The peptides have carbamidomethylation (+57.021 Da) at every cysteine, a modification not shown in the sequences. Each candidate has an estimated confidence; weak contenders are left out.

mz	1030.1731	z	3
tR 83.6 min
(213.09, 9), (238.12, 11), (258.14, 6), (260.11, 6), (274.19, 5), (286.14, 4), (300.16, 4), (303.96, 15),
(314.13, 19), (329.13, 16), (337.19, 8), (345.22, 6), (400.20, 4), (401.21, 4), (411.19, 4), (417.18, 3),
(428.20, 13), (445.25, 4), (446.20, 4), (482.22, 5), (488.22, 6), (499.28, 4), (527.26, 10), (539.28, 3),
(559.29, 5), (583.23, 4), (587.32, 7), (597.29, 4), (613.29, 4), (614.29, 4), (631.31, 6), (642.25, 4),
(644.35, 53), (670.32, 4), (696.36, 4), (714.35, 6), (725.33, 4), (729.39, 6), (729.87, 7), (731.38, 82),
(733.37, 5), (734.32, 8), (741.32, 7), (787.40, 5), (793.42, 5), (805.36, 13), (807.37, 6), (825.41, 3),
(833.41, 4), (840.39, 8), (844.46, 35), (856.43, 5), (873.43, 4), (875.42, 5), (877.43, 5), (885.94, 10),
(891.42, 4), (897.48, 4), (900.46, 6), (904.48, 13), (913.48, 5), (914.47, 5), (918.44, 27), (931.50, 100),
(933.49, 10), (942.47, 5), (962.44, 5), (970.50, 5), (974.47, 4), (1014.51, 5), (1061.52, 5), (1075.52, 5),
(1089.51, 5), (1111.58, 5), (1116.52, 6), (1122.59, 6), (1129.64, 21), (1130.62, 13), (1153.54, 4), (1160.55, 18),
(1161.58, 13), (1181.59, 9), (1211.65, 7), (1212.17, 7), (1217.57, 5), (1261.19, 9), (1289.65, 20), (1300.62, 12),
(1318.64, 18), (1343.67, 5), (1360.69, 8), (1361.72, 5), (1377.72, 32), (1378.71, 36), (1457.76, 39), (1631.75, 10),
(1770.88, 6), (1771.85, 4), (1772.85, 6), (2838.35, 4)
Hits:
* MGVEAVM(ox)ALLEGTPDTPACVVSLSGNQAVR: very strong
Calculated mass: 3087.5039 Da | Error: -2.1 ppm | Matched intensity: 63% | Bond coverage: 19 of 29 | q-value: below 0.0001 | From protein: ATP-dependent 6-phosphofructokinase, muscle type (Pfkm, P47857) | Species: Mus musculus | Observed mass: 3087.497 Da | Stretches of unproven order: M1-E4, V6-M7, L10-E11, P14-T16, N26-Q27, V29-R30
Assigned peaks: {"y(9)+": 931.50, "y(7)+": 731.38, "y(6)+": 644.35, "y(14)+": 1457.76, "y(8)+": 844.46, "b(9)+": 918.44, "y(11)+": 1129.64, "y(12)+": 1289.65, "TPD internal": 314.13, "b(13)+": 1318.64, "b(11)+": 1160.55, "PAC internal": 329.13, "PACV internal": 428.20, "b(8)+": 805.36, "b(13)-H2O+": 1300.62, "PACVV internal": 527.26, "b(16)+": 1631.75, "y(17)++": 885.94, "PD internal": 213.09, "y(13)+": 1360.69, "b(7)+": 734.32, "y(5)+": 587.32, "CV internal": 260.11, "y(3)+": 345.22, "y(7)-NH3+": 714.35, "y(14)++": 729.39, "y(17)+": 1770.88, "LSG internal": 258.14, "b(5)+": 488.22, "b(12)+": 1217.57, "y(2)+": 274.19, "PDTPA internal": 482.22, "y(9)-NH3+": 914.47, "y(13)-NH3+": 1343.67, "y(17)-NH3++": 877.43, "y(9)-H2O+": 913.48, "GVE internal": 286.14, "b(7)-CH4SO+": 670.32, "CVVS internal": 446.20, "VEA internal": 300.16, "PDTP internal": 411.19, "PDTPAC internal": 642.25, "M(ox)ALL internal": 445.25, "b(4)+": 417.18}

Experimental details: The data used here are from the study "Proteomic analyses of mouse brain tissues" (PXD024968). Sample origin: Mus musculus. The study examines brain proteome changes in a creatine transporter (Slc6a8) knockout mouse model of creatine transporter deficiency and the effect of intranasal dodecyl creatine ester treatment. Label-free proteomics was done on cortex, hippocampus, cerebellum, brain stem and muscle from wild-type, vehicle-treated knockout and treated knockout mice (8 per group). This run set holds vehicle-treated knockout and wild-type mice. Tissue proteins run briefly into an SDS-PAGE gel, single band excised, trypsin digested; label-free shotgun LC-MS/MS on a Q Exactive HF; Mascot search against mouse SwissProt. Protease used: trypsin. MS2 spectra: HCD, acquired on Q Exactive HF.